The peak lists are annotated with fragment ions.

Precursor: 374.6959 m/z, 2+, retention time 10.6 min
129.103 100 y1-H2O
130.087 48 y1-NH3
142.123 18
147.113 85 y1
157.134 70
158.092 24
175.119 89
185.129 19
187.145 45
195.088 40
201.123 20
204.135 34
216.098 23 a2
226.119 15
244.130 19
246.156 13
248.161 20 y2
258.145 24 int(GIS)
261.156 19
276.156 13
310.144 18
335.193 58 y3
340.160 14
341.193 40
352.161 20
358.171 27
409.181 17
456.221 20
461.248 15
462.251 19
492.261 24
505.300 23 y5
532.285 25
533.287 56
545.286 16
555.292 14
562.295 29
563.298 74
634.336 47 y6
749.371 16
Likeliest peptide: NEGISTK, 0.98
Mods: none
Theoretical neutral mass: 747.3763 Da
Share of listed intensity explained: 33%
Backbone bonds with an ion: 5 of 6
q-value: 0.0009
Precursor neutral mass: 747.377 Da
Stretches of unproven order: G3-I4

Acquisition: Taxonomy: Moorella thermoacetica ATCC 39073. Conditions of this sample: strain: ATCC 39073. Proteolysis was carried out with trypsin. Mass spectrometer Orbitrap Fusion Lumos, fragmentation HCD.